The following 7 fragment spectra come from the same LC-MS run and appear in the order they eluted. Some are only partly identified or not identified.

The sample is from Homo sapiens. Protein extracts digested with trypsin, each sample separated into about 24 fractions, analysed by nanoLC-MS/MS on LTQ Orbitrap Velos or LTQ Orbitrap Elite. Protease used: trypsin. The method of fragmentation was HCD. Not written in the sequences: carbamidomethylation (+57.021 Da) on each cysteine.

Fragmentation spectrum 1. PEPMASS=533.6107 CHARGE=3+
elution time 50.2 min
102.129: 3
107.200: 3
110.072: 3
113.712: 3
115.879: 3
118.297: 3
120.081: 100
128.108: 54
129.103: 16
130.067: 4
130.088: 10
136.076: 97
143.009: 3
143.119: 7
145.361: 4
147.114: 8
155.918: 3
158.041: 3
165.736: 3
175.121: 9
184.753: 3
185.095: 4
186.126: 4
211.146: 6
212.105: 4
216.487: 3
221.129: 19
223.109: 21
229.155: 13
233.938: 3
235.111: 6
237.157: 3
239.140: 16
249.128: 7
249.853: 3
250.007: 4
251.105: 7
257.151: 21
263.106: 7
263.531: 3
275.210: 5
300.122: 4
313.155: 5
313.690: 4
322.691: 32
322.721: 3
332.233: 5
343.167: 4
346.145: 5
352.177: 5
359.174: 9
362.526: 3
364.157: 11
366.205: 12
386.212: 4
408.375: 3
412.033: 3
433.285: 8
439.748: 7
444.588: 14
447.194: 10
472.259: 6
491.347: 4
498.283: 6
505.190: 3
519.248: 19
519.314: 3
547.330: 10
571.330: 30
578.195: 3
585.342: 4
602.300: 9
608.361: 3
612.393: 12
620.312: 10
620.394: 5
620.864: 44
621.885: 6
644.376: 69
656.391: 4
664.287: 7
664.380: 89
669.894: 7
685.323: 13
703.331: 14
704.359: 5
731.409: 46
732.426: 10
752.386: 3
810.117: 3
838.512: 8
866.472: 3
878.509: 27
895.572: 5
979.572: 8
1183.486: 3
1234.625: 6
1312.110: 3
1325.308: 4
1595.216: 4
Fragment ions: y1 = 147.114; y2 = 275.210; y3 = 332.233; y4 = 433.285; y5 = 547.330; y6 = 644.376; y6 2+ = 322.691; y7 = 731.409; y7 2+ = 366.205; y8 2+ = 439.748; b2 = 257.151; b4 = 519.248; y1-H2O = 129.103; y1-NH3 = 130.088; y6-H2O 2+ = 313.690; b2-H2O = 239.140; b3-H2O = 386.212; b6-H2O = 703.331; a1 = 128.108; a2 = 229.155; internal-PNT = 313.155; F immonium = 120.081
Putative peptide: [+42.0106]-LTFDTTFSPNTGKK - 0.99

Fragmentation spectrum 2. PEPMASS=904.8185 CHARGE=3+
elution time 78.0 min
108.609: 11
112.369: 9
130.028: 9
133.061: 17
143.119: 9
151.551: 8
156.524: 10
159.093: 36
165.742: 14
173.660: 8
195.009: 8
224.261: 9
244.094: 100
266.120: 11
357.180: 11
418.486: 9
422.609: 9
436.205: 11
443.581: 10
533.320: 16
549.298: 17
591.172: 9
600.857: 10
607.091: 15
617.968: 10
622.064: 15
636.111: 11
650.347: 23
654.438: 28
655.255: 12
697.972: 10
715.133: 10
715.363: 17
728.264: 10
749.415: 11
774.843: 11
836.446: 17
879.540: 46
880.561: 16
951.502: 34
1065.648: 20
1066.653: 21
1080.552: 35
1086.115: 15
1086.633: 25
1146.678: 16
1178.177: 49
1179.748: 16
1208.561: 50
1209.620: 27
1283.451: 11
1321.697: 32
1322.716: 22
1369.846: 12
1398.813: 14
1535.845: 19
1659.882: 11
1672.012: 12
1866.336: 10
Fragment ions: y3 = 436.205; y10 = 1208.561; b8 = 879.540; a2 = 143.119; W immonium = 159.093
Putative peptide: AVLKLEPQWINVLQEDSVTLTCR - 0.60

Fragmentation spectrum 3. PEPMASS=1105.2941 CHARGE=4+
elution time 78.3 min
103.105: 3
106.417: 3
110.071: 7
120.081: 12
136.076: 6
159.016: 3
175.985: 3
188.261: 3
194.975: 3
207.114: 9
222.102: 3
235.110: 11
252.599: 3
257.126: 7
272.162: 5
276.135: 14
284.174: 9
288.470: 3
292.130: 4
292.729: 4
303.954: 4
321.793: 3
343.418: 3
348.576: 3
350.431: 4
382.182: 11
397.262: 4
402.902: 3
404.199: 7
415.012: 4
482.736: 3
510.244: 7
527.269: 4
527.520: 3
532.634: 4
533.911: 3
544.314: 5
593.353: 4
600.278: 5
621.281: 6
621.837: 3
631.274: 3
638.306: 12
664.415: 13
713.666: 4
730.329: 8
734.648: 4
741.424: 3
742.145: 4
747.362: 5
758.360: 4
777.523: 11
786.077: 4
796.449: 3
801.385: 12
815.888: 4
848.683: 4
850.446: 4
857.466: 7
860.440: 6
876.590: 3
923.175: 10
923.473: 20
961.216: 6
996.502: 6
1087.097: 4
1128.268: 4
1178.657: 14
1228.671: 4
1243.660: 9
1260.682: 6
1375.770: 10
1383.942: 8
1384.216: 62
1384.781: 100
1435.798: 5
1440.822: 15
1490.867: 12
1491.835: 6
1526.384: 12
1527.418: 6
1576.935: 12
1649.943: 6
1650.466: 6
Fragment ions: y2 = 284.174; y3 = 397.262; y6 = 664.415; y8 = 876.590; y11 2+ = 593.353; y21 3+ = 786.077; y25 2+ = 1384.216; b2 = 235.110; b3 = 382.182; b4 = 510.244; b5 = 638.306; b5-NH3 = 621.281; a2 = 207.114; internal-TAV = 272.162; internal-FQQ = 404.199; H immonium = 110.071; F immonium = 120.081; Y immonium = 136.076
Putative peptide: AYFQQYGCTFTAVIPTNVFGPHDNFNIEDGHVLPGLIHK with an M+1 precursor - 0.55

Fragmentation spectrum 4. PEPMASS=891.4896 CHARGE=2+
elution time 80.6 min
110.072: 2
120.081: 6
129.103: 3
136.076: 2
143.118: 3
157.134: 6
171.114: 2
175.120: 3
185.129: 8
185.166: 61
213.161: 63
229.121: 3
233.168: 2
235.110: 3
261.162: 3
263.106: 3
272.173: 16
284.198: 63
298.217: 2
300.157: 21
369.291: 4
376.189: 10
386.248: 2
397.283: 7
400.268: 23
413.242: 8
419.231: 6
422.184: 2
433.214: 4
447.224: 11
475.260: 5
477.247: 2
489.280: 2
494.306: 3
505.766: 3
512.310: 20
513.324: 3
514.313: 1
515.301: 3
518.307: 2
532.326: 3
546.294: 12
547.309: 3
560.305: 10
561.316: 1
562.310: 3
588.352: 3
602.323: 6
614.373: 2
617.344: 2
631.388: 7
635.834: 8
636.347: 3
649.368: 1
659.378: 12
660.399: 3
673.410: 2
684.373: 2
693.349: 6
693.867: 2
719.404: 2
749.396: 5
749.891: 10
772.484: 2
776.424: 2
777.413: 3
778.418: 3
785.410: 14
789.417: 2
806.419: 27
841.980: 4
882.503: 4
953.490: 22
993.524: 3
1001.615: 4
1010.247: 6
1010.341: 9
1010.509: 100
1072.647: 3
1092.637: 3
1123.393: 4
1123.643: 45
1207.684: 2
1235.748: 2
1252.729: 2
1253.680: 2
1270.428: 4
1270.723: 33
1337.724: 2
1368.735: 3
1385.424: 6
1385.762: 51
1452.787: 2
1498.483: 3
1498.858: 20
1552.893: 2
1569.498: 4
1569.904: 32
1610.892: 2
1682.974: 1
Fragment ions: y1 = 175.120; y2 = 272.173; y3 = 400.268; y4 = 515.301; y5 = 602.323; y6 = 749.396; y7 = 806.419; y8 = 953.490; y8 2+ = 477.247; y9 = 1010.509; y11 2+ = 635.834; y12 2+ = 693.349; y13 2+ = 749.891; y14 2+ = 785.410; b2 = 213.161; b3 = 284.198; b4 = 397.283; b5 = 512.310; b6 = 659.378; a2 = 185.166; a6 = 631.388; internal-LG-CO = 143.118; internal-IA-CO = 157.134; internal-LG = 171.114; internal-IA = 185.129; internal-LD = 229.121; internal-FS = 235.110; internal-FL = 261.162; internal-DF = 263.106; internal-ALD = 300.157; internal-LDF = 376.189; internal-IALD = 413.242; internal-ALDF = 447.224; F immonium = 120.081
Putative peptide: VIALDFLGFGFSDKPR - 0.99

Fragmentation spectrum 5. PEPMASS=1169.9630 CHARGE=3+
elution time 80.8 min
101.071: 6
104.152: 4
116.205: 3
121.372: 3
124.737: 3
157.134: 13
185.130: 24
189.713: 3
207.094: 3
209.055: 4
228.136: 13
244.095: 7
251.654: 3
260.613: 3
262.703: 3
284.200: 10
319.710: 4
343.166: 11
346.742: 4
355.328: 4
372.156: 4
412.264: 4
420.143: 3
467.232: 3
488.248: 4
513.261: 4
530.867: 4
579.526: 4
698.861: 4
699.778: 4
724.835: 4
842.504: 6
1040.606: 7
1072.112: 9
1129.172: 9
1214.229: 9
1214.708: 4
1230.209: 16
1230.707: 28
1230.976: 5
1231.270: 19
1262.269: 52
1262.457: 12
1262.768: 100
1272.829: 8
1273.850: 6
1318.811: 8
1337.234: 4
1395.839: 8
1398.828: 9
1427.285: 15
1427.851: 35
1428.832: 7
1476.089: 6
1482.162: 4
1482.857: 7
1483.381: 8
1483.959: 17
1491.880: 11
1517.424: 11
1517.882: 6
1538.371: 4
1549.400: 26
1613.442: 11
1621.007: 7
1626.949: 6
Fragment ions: y26 2+ = 1427.285; b2 = 185.130; b3 = 284.200; a2 = 157.134; Q immonium = 101.071
Putative peptide: AIVQDQGCLPGLILFM[+15.9949]DHPNPPVVHSALLALR - 0.60

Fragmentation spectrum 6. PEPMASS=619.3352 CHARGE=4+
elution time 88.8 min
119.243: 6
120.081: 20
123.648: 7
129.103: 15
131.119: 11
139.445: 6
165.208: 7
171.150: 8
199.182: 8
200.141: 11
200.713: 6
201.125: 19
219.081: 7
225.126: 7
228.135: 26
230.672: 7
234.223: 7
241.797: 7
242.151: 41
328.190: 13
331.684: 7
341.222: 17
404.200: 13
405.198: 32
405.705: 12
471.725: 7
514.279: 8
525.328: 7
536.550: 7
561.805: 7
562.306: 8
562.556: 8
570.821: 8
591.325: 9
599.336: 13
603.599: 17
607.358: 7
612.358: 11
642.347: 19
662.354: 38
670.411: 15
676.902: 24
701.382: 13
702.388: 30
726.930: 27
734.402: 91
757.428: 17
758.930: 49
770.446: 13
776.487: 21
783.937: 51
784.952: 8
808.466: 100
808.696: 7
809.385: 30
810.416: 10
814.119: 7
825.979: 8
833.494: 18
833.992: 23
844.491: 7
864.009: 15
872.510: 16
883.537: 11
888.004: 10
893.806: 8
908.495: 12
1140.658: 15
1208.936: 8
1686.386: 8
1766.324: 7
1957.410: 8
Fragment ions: y4 = 514.279; y12 2+ = 734.402; y13 2+ = 783.937; b5 = 591.325; b6 = 662.354; b6 2+ = 331.684; b7 = 809.385; b7 2+ = 405.198; y9-H2O 2+ = 561.805; y9-NH3 2+ = 562.306; b16-NH3 2+ = 908.495; internal-VDI = 328.190; internal-IVQ = 341.222; F immonium = 120.081
Putative peptide: DKSFLAM[+15.9949]VVDIVQELKQQNPR - 0.90

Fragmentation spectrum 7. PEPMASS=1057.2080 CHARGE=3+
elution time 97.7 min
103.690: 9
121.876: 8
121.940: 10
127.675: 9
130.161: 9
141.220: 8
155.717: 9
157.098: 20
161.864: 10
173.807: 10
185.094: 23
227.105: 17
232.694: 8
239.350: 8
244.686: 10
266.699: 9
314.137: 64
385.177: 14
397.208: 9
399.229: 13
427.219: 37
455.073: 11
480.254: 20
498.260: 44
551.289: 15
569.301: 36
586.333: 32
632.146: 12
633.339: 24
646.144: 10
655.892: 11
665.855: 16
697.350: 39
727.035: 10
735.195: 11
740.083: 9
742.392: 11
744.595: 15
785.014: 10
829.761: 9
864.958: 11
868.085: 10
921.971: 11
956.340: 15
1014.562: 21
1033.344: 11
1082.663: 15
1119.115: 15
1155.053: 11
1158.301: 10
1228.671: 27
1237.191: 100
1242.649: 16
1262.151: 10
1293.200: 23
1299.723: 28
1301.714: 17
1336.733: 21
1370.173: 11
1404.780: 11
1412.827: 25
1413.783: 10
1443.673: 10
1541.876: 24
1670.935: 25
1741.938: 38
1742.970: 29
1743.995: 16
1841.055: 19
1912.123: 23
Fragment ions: y6 = 742.392; b2 = 185.094; b3 = 314.137; b4 = 427.219; b5 = 498.260; b6 = 569.301; b7 = 697.350; b5-H2O = 480.254; b6-H2O = 551.289; a2 = 157.098; a4 = 399.229
Putative peptide: SPELAAQPSTYLAVAEELADVSGKYFDGLK - 0.60